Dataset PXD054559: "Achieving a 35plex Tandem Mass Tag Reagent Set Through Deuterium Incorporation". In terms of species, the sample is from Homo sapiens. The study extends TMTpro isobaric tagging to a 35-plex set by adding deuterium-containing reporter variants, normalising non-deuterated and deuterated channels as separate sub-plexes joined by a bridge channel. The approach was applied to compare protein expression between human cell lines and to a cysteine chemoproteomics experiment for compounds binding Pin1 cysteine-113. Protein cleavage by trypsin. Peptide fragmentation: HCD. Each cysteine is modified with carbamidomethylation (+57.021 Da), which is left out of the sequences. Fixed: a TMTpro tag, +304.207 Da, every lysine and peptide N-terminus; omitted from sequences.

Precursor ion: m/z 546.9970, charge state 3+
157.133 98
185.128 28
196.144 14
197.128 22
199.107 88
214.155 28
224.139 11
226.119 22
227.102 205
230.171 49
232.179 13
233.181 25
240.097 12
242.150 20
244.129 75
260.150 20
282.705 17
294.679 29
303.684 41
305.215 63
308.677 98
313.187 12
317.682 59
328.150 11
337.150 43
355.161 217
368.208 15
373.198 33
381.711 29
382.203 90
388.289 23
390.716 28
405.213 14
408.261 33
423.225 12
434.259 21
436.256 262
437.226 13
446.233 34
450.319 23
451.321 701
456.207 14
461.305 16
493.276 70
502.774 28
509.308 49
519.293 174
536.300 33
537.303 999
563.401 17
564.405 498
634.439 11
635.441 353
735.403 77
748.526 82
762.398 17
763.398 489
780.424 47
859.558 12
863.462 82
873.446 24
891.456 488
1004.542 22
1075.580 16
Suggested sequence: MTPEQLAIK
Conf.: 0.99
Formula: C61[13C]14H129N13[15N]4O20S
Mass error: +1.2 ppm
Matched intensity: 83%
Backbone bonds with an ion: 7 of 8
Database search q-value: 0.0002
Protein match: 26S proteasome non-ATPase regulatory subunit 14 (PSMD14, O00487)
Position in protein: 265-273
Annotated peaks:
  537.30 b2
  451.32 y1
  564.41 y2
  763.40 b4
  891.46 b5
  635.44 y3
  436.26 b1
  355.16 int(PEQ)
  227.10 int(PE)
  519.29 b2-H2O
  157.13 int(LA-CO)
  199.11 int(TP)
  748.53 y4
  863.46 a5
  735.40 a4
  305.22 tag ion
  509.31 a2
  337.15 int(PEQ-H2O)
  408.26 a1
  214.16 int(QL-CO)
  185.13 int(LA)
  873.45 b5-H2O
  1004.54 b6
  242.15 int(QL)
  282.71 y2++
  1075.58 b7
  456.21 int(TPEQ)
  859.56 y5-NH3
  313.19 int(QLA)
  328.15 int(TPE)